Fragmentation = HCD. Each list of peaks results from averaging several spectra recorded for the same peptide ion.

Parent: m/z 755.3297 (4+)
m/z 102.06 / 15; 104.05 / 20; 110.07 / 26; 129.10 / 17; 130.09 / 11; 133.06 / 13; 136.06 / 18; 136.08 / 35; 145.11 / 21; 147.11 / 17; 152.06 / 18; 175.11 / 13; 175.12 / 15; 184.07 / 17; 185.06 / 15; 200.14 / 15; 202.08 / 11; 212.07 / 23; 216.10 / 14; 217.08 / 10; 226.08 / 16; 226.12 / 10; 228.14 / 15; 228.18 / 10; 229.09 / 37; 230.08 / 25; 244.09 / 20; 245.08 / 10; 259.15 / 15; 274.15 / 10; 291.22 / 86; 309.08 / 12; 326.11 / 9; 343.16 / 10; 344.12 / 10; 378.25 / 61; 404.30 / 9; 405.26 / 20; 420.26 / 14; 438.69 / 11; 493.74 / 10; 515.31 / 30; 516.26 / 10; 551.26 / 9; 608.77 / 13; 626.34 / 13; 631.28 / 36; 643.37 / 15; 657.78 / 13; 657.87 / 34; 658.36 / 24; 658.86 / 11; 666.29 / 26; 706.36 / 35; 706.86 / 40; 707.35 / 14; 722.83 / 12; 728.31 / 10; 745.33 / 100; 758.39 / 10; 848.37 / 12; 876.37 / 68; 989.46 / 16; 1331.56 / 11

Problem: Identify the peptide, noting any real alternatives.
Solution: (+144.10)-EQNDNMLNENNNIDDDNNDQHSK(+144.10)
Assignment confidence: very strong

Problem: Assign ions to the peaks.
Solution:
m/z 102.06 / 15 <imm. E>; 104.05 / 20 <imm. M>; 110.07 / 26 <imm. H>; 129.10 / 17 <none>; 130.09 / 11 <none>; 133.06 / 13 <none>; 136.06 / 18 <none>; 136.08 / 35 <none>; 145.11 / 21 <cleaved tag>; 147.11 / 17 <none>; 152.06 / 18 <none>; 175.11 / 13 <none>; 175.12 / 15 <none>; 184.07 / 17 <none>; 185.06 / 15 <none>; 200.14 / 15 <LN-CO internal>; 202.08 / 11 <ND-CO internal>; 212.07 / 23 <none>; 216.10 / 14 <NE-CO internal>; 217.08 / 10 <none>; 226.08 / 16 <NE-H2O internal>; 226.12 / 10 <none>; 228.14 / 15 <LN internal>; 228.18 / 10 <none>; 229.09 / 37 <NN internal>; 230.08 / 25 <ND internal>; 244.09 / 20 <NE internal>; 245.08 / 10 <none>; 259.15 / 15 <none>; 274.15 / 10 <b1>; 291.22 / 86 <y1>; 309.08 / 12 <none>; 326.11 / 9 <none>; 343.16 / 10 <NID internal>; 344.12 / 10 <NDN internal>; 378.25 / 61 <y2>; 404.30 / 9 <none>; 405.26 / 20 <none>; 420.26 / 14 <none>; 438.69 / 11 <none>; 493.74 / 10 <y7(2+)>; 515.31 / 30 <y3>; 516.26 / 10 <b3>; 551.26 / 9 <y8(2+)>; 608.77 / 13 <y9(2+)>; 626.34 / 13 <y4-NH3>; 631.28 / 36 <b4>; 643.37 / 15 <y4>; 657.78 / 13 <y10-NH3(2+)>; 657.87 / 34 <none>; 658.36 / 24 <none>; 658.86 / 11 <none>; 666.29 / 26 <y10(2+)>; 706.36 / 35 <none>; 706.86 / 40 <none>; 707.35 / 14 <none>; 722.83 / 12 <y11(2+)>; 728.31 / 10 <b5-NH3>; 745.33 / 100 <b5>; 758.39 / 10 <y5>; 848.37 / 12 <a6>; 876.37 / 68 <b6>; 989.46 / 16 <b7>; 1331.56 / 11 <y10>

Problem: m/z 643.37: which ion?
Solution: The peak at m/z 643.37 is assigned to y4, which represents the last 4 residues (QHSK), charge 1+.

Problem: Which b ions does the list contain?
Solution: b1, b3, b4, b5, b6 and b7.

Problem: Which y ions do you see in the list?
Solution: y1, y2, y3, y4, y5, y7, y8, y9, y10 and y11.